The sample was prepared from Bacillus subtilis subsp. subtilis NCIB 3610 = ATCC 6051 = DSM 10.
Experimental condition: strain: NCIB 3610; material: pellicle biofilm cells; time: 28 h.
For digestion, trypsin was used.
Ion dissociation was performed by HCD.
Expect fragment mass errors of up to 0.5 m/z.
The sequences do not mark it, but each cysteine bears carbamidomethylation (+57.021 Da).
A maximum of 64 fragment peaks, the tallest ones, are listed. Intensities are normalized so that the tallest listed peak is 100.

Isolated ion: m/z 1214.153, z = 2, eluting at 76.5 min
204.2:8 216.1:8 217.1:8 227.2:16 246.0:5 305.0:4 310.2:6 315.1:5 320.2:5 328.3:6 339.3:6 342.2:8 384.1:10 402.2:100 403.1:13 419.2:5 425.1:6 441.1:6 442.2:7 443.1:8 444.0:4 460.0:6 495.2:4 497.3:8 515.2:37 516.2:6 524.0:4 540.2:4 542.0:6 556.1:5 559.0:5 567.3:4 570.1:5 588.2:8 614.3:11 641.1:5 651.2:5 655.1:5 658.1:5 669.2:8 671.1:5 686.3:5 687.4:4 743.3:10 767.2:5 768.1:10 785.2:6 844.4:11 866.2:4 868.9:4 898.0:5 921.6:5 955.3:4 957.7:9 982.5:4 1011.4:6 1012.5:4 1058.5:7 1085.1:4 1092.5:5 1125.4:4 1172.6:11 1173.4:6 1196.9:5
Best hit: LITNDEVEDILNTLTEVLPTGK
Reliability: 0.99
Elemental formula: C106H179N25O39
Calculated monoisotopic mass: 2426.2792 Da
Matched intensity: 63%
Cleavages seen: 14 of 21
Species: Bacillus subtilis
Observed mass: 2426.291 Da
Peak annotations: y(2) = 204.2, y(3) = 305.0, y(4) = 402.2, y(5) = 515.2, y(6) = 614.3, y(7) = 743.3, y(8) = 844.4, y(9) = 957.7, y(10) = 1058.5, y(11) = 1172.6, b(2) = 227.2, b(3) = 328.3, b(4) = 442.2, b(6) = 686.3, y(4)-H2O = 384.1, y(5)-H2O = 497.3, b(3)-H2O = 310.2, b(4)-NH3 = 425.1, b(5)-NH3 = 540.2, b(6)-NH3 = 669.2, b(7)-H2O = 767.2, b(7)-NH3 = 768.1, b(9)-H2O = 1011.4, b(10)-NH3 = 1125.4, y(4) 13C = 403.1, y(5) 13C = 516.2, y(11) 13C = 1173.4